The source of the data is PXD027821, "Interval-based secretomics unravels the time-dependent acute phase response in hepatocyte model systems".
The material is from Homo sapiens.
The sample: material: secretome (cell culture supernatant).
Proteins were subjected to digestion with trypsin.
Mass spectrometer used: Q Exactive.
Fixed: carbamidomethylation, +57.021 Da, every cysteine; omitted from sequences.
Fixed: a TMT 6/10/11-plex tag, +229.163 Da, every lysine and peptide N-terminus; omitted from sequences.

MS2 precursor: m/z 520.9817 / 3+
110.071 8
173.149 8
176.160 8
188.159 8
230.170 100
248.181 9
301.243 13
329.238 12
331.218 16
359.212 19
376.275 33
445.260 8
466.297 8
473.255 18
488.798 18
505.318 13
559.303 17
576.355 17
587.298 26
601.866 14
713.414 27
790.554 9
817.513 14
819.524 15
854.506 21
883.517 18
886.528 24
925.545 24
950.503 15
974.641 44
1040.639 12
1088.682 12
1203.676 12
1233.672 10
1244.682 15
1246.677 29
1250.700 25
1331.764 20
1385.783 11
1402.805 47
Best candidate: ENNPSGKK
Estimated confidence: almost certain
Alternative assignments: none
Formula: C59[13C]12H120N15[15N]3O20
Calculated monoisotopic mass: 1559.9240 Da
Mass error: -0.5 ppm
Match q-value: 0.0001
Protein: Lysine-specific demethylase 2A (KDM2A, Q9Y2K7)
Residues: 777-784
Species: Homo sapiens
Neutral mass: 1559.923 Da
Residues the ladder does not order: P4-S5, G6-K7
Ions assigned:
110.071 8 unknown
173.149 8 unknown
176.160 8 unknown
188.159 8 unknown
230.170 100 whole tag
248.181 9 unknown
301.243 13 unknown
329.238 12 unknown
331.218 16 a1
359.212 19 b1
376.275 33 y1
445.260 8 a2
466.297 8 unknown
473.255 18 b2
488.798 18 unknown
505.318 13 unknown
559.303 17 a3
576.355 17 unknown
587.298 26 b3
601.866 14 y7++
713.414 27 unknown
790.554 9 y3
817.513 14 unknown
819.524 15 unknown
854.506 21 unknown
883.517 18 unknown
886.528 24 unknown
925.545 24 unknown
950.503 15 unknown
974.641 44 y5
1040.639 12 unknown
1088.682 12 y6
1203.676 12 unknown
1233.672 10 unknown
1244.682 15 unknown
1246.677 29 unknown
1250.700 25 unknown
1331.764 20 unknown
1385.783 11 unknown
1402.805 47 unknown